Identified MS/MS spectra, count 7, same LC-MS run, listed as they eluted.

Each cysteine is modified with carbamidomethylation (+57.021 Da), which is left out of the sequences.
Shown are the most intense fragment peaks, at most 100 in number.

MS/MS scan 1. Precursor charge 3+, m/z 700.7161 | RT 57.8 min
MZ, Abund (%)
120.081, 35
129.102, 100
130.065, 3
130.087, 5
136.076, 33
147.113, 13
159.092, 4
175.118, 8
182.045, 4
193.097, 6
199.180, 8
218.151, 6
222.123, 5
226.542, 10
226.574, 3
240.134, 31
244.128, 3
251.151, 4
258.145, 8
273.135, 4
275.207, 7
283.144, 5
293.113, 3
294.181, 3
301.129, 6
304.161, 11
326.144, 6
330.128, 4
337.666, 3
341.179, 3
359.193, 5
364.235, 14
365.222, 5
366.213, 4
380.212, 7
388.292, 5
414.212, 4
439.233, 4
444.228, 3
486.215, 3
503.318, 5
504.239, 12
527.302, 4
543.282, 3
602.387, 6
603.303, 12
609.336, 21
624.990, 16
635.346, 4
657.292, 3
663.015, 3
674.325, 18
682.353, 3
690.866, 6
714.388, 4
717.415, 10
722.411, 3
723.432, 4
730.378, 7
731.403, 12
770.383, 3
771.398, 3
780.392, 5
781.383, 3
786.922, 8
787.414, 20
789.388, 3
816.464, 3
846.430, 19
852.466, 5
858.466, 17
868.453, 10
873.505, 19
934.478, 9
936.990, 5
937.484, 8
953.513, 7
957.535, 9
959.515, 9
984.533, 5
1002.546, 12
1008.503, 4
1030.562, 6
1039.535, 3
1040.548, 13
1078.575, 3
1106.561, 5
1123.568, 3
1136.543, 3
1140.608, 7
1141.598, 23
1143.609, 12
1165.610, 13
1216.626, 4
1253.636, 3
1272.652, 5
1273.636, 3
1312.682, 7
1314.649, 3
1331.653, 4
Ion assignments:
175.118 → y1 +R
304.161 → y2 +E
504.239 → y4 +AE
603.303 → y5 +V
731.403 → y6 +K
846.430 → y7 +D
959.515 → y8 +I
1030.562 → y9 +A
1216.626 → y10 +W
1331.653 → y11 +D
730.378 → y12^2+ +K
786.922 → y13^2+ +I
868.453 → y14^2+ +Y
936.990 → y15^2+ +H
624.990 → y15^3+
364.235 → b3 +ILH
527.302 → b4 +Y
1140.608 → b9
714.388 → y6-NH3
1314.649 → y11-NH3
984.533 → y16-H2O^2+
199.180 → a2
330.128 → internal-AEE
414.212 → internal-LHY
136.076 → immonium Y
159.092 → immonium W
937.484 → y15^2+ iso1
Top hit: ILHYIKDWAIDKVAEER with an M+1 precursor (prob. 99%)

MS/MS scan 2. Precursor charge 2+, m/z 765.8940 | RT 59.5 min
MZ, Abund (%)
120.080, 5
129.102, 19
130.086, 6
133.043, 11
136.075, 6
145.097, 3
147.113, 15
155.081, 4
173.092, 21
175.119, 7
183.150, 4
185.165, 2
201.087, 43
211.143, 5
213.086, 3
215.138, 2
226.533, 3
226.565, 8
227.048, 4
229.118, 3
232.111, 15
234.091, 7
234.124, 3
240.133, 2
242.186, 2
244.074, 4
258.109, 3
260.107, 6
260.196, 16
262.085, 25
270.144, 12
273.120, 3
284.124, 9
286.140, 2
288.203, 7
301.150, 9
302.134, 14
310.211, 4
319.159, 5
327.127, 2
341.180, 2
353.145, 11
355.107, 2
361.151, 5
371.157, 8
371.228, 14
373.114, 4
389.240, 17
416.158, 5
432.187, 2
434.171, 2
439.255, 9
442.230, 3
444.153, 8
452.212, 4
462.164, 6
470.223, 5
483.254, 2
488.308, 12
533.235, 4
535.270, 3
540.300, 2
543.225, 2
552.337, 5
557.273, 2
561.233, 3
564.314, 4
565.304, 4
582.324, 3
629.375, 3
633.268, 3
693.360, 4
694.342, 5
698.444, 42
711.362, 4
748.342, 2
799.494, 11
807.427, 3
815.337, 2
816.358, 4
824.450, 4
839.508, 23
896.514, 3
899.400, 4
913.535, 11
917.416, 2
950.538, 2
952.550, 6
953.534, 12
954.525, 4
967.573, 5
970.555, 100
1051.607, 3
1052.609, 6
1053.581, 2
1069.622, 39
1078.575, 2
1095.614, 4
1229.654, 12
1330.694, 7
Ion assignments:
147.113 → y1 +K
260.196 → y2 +L
389.240 → y3 +E
488.308 → y4 +V
698.444 → y6 +PL
799.494 → y7 +T
913.535 → y8 +N
970.555 → y9 +G
1069.622 → y10 +V
1229.654 → y11 +C
1330.694 → y12 +T
201.087 → b2 +AE
302.134 → b3 +T
462.164 → b4 +C
561.233 → b5 +V
129.102 → y1-H2O
130.086 → y1-NH3
242.186 → y2-H2O
371.228 → y3-H2O
896.514 → y8-NH3
952.550 → y9-H2O
953.534 → y9-NH3
1051.607 → y10-H2O
284.124 → b3-H2O
444.153 → b4-H2O
543.225 → b5-H2O
815.337 → b8-H2O
173.092 → a2
434.171 → a4
533.235 → a5
183.150 → internal-PL-CO
211.143 → internal-PL
229.118 → internal-VE
232.111 → internal-CV-CO
234.091 → internal-TC-CO
244.074 → internal-TC-H2O
260.107 → internal-CV
262.085 → internal-TC
273.120 → internal-GNT
310.211 → internal-PLV
361.151 → internal-TCV
439.255 → internal-PLVE
552.337 → internal-PLVEL
133.043 → immonium C(cam)
Top hit: AETCVGNTPLVELK (prob. 99%)

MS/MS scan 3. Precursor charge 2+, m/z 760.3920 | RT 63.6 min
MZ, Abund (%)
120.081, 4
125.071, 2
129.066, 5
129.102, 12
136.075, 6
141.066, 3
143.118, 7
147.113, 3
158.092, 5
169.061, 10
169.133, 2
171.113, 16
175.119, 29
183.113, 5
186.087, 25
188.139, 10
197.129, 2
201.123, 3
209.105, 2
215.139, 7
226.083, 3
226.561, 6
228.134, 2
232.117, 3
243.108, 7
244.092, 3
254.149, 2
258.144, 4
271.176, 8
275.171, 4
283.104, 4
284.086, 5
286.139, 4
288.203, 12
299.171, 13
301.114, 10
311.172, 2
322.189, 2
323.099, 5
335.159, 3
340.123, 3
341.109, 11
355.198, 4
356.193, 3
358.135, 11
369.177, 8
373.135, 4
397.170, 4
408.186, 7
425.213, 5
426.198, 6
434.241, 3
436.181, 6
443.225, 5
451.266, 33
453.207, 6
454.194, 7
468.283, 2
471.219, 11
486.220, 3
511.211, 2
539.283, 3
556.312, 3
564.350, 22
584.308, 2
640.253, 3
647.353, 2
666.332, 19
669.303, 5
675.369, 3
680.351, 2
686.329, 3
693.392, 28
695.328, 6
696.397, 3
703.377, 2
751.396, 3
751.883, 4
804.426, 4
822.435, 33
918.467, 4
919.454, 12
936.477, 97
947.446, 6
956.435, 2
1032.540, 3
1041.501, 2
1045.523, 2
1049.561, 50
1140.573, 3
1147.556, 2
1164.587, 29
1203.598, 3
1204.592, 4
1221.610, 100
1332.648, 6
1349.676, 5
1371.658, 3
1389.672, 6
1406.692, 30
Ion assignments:
175.119 → y1 +R
288.203 → y2 +L
451.266 → y3 +Y
564.350 → y4 +I
693.392 → y5 +E
822.435 → y6 +E
936.477 → y7 +N
1049.561 → y8 +I
1164.587 → y9 +D
1221.610 → y10 +G
1349.676 → y11 +Q
1406.692 → y12 +G
171.113 → b2 +IG
299.171 → b3 +Q
356.193 → b4 +G
471.219 → b5 +D
584.308 → b6 +I
956.435 → b9 +NEE
158.092 → y1-NH3
434.241 → y3-NH3
804.426 → y6-H2O
918.467 → y7-H2O
919.454 → y7-NH3
1032.540 → y8-NH3
1147.556 → y9-NH3
1203.598 → y10-H2O
1204.592 → y10-NH3
1332.648 → y11-NH3
666.332 → y11-H2O^2+
1389.672 → y12-NH3
453.207 → b5-H2O
454.194 → b5-NH3
143.118 → a2
271.176 → a3
443.225 → a5
556.312 → a6
751.883 → parent-NH3^2+
186.087 → internal-GQ
226.083 → internal-NE-H2O
228.134 → internal-IN
243.108 → internal-GQG
244.092 → internal-NE
286.139 → internal-GDI
301.114 → internal-QGD
358.135 → internal-GQGD
373.135 → internal-NEE
486.220 → internal-INEE
136.075 → immonium Y
Top hit: IGQGDINEEIYLR (prob. 99%)

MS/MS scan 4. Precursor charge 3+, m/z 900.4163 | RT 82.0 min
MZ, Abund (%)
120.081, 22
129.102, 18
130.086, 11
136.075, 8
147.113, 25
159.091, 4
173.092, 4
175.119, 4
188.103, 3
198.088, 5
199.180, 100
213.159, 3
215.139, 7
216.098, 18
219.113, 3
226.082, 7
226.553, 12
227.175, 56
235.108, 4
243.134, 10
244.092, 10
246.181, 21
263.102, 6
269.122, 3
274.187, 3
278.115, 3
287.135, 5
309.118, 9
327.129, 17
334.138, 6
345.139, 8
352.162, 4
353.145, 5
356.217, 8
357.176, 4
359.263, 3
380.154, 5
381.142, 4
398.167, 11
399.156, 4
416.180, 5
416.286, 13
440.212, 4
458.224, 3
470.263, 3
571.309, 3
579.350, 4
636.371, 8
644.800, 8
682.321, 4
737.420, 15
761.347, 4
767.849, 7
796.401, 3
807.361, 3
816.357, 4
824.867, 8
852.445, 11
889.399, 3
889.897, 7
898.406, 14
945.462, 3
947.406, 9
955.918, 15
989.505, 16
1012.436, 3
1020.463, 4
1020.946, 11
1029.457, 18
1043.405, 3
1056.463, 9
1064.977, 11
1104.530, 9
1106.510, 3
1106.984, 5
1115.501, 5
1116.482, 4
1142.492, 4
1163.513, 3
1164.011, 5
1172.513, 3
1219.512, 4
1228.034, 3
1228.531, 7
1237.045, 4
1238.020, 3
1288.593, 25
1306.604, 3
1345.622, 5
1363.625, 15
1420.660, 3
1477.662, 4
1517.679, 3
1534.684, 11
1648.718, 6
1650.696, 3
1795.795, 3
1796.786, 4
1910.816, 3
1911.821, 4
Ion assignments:
147.113 → y1 +K
246.181 → y2 +V
359.263 → y3 +L
416.286 → y4 +G
579.350 → y5 +Y
636.371 → y6 +G
737.420 → y7 +T
852.445 → y8 +D
989.505 → y9 +H
1104.530 → y10 +D
1306.604 → y11 +W(ox)
1363.625 → y12 +G
682.321 → y12^2+
1477.662 → y13 +N
1534.684 → y14 +G
767.849 → y14^2+
1648.718 → y15 +N
824.867 → y15^2+
1795.795 → y16 +F
898.406 → y16^2+
1910.816 → y17 +D
955.918 → y17^2+
1029.457 → y18^2+ +F
1064.977 → y19^2+ +A
1115.501 → y20^2+ +T
1172.513 → y21^2+ +N
1237.045 → y22^2+ +E
227.175 → b2 +LL
356.217 → b3 +E
470.263 → b4 +N
571.309 → b5 +T
1142.492 → b20^2+
129.102 → y1-H2O
130.086 → y1-NH3
1288.593 → y11-H2O
644.800 → y11-H2O^2+
1345.622 → y12-H2O
1517.679 → y14-NH3
816.357 → y15-NH3^2+
889.399 → y16-H2O^2+
889.897 → y16-NH3^2+
947.406 → y17-NH3^2+
1020.946 → y18-NH3^2+
1056.463 → y19-NH3^2+
1106.984 → y20-NH3^2+
1163.513 → y21-H2O^2+
1164.011 → y21-NH3^2+
1228.034 → y22-H2O^2+
1228.531 → y22-NH3^2+
199.180 → a2
173.092 → internal-TA
188.103 → internal-NT-CO
198.088 → internal-NT-H2O
213.159 → internal-LV
215.139 → internal-LE-CO
216.098 → internal-NT
219.113 → internal-AF
226.082 → internal-EN-H2O
235.108 → internal-FD-CO
243.134 → internal-LE
244.092 → internal-EN
263.102 → internal-FD
269.122 → internal-NTA-H2O
278.115 → internal-GYG
287.135 → internal-NTA
327.129 → internal-ENT-H2O
334.138 → internal-AFD
345.139 → internal-ENT
357.176 → internal-LEN
416.180 → internal-ENTA
458.224 → internal-LENT
120.081 → immonium F
136.075 → immonium Y
159.091 → immonium W
1796.786 → y16 iso1
1911.821 → y17 iso1
Top hit: LLENTAFDFNGNGW(ox)DHDTGYGLVK (prob. 90%)

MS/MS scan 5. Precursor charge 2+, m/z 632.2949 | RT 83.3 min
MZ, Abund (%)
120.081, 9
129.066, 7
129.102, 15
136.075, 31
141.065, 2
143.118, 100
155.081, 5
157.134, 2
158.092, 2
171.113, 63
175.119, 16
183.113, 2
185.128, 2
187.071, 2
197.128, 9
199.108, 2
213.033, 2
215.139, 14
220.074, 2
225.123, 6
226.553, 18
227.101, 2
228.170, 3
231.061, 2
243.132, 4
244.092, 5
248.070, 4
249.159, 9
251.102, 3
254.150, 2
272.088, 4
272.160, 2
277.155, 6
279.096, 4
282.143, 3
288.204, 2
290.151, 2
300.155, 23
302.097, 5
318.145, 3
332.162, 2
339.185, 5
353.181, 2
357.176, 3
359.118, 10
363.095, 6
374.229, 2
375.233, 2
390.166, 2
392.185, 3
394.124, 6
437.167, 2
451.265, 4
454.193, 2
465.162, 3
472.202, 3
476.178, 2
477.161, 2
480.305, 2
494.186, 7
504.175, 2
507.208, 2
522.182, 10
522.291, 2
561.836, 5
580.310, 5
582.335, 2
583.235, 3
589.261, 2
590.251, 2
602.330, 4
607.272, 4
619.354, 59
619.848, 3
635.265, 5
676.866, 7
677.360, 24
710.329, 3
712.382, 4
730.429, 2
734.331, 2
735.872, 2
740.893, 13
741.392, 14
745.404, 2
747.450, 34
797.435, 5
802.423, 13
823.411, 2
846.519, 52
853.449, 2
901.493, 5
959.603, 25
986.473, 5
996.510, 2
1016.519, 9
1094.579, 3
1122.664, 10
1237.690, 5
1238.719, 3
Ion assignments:
175.119 → y1 +R
582.335 → y4 +FLF
745.404 → y5 +Y
802.423 → y6 +G
901.493 → y7 +V
1016.519 → y8 +D
248.070 → b2 +SC
363.095 → b3 +D
158.092 → y1-NH3
220.074 → a2
120.081 → immonium F
136.075 → immonium Y
Top hit: SCDVGYFLFR (prob. 85%)

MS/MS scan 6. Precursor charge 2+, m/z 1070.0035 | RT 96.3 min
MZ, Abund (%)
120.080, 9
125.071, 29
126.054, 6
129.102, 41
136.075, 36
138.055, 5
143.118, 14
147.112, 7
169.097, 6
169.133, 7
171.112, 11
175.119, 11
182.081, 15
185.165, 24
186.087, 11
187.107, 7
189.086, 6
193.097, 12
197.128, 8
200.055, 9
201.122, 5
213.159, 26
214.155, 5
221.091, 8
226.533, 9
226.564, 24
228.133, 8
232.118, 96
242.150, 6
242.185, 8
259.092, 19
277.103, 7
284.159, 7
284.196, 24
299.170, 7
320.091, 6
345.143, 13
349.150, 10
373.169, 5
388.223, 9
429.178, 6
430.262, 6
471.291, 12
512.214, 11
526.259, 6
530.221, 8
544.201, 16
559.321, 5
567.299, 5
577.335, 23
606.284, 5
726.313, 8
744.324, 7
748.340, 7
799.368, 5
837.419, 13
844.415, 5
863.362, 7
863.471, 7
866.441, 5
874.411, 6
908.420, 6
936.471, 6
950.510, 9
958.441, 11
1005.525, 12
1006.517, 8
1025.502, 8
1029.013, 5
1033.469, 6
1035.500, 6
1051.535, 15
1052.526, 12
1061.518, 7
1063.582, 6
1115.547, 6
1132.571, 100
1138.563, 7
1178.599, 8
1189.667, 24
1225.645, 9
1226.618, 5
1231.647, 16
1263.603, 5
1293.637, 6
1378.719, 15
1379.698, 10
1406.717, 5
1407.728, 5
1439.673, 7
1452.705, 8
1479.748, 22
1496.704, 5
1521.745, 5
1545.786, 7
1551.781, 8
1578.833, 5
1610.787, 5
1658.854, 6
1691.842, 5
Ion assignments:
182.081 → y1 +Y
345.143 → y2 +Y
530.221 → y4 +QG
189.086 → b2 +TS
430.262 → b4 +IK
577.335 → b5 +F
936.471 → b8 +PFD
606.284 → b10^2+ +QM(ox)
1439.673 → b12 +LD
1496.704 → b13 +G
284.159 → b3-H2O
559.321 → b5-H2O
1545.786 → b14-CH4SO
120.080 → immonium F
136.075 → immonium Y
Top hit: TSIKFPFDQM(ox)LDGIQGYY (prob. 90%)

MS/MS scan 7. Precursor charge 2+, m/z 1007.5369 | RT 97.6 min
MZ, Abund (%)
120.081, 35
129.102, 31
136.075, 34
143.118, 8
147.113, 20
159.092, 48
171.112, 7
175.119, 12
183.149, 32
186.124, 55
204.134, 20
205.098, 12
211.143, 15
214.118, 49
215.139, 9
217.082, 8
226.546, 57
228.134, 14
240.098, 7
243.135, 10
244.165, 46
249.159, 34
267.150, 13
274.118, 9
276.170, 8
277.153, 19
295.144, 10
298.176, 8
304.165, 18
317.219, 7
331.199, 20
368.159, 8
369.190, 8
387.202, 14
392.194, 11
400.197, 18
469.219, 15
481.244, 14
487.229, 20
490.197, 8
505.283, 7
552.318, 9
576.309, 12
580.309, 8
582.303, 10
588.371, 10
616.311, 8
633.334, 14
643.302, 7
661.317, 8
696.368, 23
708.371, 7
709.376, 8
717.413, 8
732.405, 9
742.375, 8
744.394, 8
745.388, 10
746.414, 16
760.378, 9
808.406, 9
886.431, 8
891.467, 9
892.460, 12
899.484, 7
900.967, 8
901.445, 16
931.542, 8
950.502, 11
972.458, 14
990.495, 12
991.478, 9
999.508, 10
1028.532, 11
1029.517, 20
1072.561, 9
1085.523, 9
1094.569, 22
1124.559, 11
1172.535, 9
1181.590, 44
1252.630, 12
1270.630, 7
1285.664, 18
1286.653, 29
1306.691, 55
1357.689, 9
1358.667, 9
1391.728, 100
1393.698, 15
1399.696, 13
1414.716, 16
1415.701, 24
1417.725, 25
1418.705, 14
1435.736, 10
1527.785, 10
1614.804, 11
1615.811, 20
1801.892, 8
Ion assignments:
147.113 → y1 +K
204.134 → y2 +G
317.219 → y3 +I
588.371 → y6 +GTL
717.413 → y7 +E
931.542 → y9 +TL
1306.691 → y12 +PDY
277.153 → b2 +YI
481.244 → b4 +FG
580.309 → b5 +V
708.371 → b6 +Q
129.102 → y1-H2O
186.124 → y2-H2O
1417.725 → y13-NH3
249.159 → a2
552.318 → a5
120.081 → immonium F
136.075 → immonium Y
Top hit: YIFGVQPDYTLEGTLIGK (prob. 90%)

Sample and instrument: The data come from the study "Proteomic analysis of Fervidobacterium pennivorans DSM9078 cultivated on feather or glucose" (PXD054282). Origin (species): Fervidobacterium pennivorans DSM 9078. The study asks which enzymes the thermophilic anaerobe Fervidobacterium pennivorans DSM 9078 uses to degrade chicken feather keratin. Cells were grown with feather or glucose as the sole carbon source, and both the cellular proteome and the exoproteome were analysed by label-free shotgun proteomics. Sample conditions: strain: DSM 9078; genome: CP003260. Proteins were cut into peptides with trypsin. Note that the instrument was Orbitrap Exploris 480.